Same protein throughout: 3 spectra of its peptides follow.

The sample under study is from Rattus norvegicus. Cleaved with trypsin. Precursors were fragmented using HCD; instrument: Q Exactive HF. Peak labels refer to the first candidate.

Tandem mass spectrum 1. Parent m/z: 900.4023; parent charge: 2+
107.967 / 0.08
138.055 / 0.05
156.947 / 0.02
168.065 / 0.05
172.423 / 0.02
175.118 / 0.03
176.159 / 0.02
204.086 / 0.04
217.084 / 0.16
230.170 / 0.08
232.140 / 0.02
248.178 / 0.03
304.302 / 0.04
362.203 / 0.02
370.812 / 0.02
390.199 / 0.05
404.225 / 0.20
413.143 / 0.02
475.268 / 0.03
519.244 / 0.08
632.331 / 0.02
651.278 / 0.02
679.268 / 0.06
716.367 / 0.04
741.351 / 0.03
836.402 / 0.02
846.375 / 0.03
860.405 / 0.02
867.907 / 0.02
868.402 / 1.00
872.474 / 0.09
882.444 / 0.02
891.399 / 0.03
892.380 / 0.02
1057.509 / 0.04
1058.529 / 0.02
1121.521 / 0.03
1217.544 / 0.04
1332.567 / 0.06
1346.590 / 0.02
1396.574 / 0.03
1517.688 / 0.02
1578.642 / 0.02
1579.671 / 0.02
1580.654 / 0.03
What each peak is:
175.12 → y1
232.14 → y2
404.23 → y4
632.33 → y6
1121.52 → y11
390.20 → b1
519.24 → b2
679.27 → b3
1396.57 → b10
1346.59 → y13-64
1217.54 → b9-64
1332.57 → b10-64
362.20 → a1
651.28 → a3
868.40 → parent-64^2
891.40 → parent-18^2
230.17 → whole tag
First choice: [TMT6plex]-C[Carbamidomethyl]EC[Carbamidomethyl]PSGM[Oxidation]TLDATGR, 0.99

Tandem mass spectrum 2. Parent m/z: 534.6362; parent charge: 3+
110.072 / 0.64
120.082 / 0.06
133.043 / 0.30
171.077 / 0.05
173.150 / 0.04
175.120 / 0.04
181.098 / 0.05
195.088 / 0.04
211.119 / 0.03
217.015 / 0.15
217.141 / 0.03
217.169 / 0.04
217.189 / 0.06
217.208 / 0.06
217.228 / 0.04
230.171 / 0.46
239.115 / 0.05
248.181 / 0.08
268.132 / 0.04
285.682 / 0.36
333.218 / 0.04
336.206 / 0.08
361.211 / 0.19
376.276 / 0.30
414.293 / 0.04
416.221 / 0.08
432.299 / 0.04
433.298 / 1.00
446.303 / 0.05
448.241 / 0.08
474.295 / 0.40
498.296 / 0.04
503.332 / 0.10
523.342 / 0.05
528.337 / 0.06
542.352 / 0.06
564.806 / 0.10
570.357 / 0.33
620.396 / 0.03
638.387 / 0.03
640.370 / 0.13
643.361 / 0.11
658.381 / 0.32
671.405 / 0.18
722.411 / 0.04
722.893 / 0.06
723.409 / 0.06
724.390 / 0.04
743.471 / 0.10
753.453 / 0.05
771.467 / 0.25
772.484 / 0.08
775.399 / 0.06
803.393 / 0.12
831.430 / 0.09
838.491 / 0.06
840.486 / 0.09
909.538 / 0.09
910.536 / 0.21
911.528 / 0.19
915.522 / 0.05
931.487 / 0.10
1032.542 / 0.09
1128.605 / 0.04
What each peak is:
376.28 → y1
433.30 → y2
570.36 → y3
285.68 → y3^2
671.41 → y4
336.21 → y4^2
831.43 → y5
416.22 → y5^2
1128.61 → y8
564.81 → y8^2
361.21 → b1
474.30 → b2
658.38 → b4
771.47 → b5
931.49 → b6
1032.54 → b7
640.37 → b4-18
753.45 → b5-18
333.22 → a1
446.30 → a2
743.47 → a5
195.09 → int. HG
211.12 → int. TH-28
239.12 → int. TH
110.07 → Imm-H
133.04 → Imm-C(cam)
230.17 → whole tag
First choice: [TMT6plex]-MIPSLC[Carbamidomethyl]THGK[TMT6plex], 0.99

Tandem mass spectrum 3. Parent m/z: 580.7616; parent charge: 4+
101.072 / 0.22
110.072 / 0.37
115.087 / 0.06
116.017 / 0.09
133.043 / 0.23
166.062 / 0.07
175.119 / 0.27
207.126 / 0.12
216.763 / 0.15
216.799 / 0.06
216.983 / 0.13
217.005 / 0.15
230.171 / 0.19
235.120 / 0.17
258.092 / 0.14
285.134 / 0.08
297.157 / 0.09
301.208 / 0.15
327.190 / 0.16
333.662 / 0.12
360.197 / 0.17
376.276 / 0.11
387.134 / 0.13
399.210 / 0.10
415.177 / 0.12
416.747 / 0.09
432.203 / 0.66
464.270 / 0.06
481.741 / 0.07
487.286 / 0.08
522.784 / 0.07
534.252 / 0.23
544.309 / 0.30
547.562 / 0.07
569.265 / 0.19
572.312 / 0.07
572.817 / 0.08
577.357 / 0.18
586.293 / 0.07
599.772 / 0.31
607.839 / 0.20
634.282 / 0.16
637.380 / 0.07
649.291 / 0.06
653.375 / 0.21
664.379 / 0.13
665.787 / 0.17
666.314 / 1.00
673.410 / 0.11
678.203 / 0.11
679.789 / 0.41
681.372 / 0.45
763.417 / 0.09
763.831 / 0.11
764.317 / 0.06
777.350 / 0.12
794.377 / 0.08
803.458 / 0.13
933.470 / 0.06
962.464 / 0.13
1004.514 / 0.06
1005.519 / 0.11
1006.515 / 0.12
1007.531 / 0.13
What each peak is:
175.12 → y1
432.20 → y3
569.27 → y4
285.13 → y4^2
666.31 → y5
333.66 → y5^2
794.38 → y6
962.46 → y8
481.74 → y8^2
301.21 → b1
487.29 → b2
544.31 → b3
681.37 → b4
534.25 → b7^2
599.77 → b8^2
679.79 → b9^2
763.83 → b11^2
415.18 → y3-17
649.29 → y5-17
777.35 → y6-17
653.38 → a4
207.13 → int. HP-28
235.12 → int. HP
258.09 → int. PC[Carbamidomethyl]
297.16 → int. PAQ
387.13 → int. PC[Carbamidomethyl]E
678.20 → int. PC[Carbamidomethyl]EMC[Carbamidomethyl]
101.07 → Imm-Q
110.07 → Imm-H
133.04 → Imm-C(cam)
230.17 → whole tag
First choice: [TMT6plex]-AWGHPC[Carbamidomethyl]EMC[Carbamidomethyl]PAQPHPC[Carbamidomethyl]R, 0.99

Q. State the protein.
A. Fibrillin-1 (Fbn1, A6HPX0).